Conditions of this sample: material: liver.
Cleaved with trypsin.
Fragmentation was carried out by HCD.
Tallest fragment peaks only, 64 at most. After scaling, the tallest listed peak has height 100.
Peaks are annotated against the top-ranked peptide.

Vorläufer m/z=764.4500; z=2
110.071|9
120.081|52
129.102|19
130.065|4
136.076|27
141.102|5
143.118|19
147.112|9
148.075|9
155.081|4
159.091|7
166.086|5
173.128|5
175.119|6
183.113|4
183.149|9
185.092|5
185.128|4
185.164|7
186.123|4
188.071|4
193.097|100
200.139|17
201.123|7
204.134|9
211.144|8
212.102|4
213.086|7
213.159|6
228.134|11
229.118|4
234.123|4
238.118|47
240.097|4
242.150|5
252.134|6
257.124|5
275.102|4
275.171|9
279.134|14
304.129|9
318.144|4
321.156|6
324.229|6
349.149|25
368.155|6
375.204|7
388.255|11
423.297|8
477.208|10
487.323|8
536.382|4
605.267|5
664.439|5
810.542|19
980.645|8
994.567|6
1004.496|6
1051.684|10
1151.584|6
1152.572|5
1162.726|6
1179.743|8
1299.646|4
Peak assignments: 147.112 = y1 +K; 204.134 = y2 +G; 275.171 = y3 +A; 388.255 = y4 +L; 487.323 = y5 +V; 810.542 = y8 +PLI; 980.645 = y10 +GL; 1051.684 = y11 +A; 1179.743 = y12 +Q; 349.149 = b2 +[Carbamidomethyl]-YQ; 477.208 = b3 +Q; 605.267 = b5 +AG; 129.102 = y1-H2O; 186.123 = y2-H2O; 1162.726 = y12-NH3; 193.097 = a1; 321.156 = a2; 242.150 = internal AGL; 257.124 = internal QAG; 324.229 = internal LPL; 423.297 = internal PLIV; 536.382 = internal PLIVL; 136.076 = immonium Y
Call: [Carbamidomethyl]-YQQAGLPLIVLAGK - 75%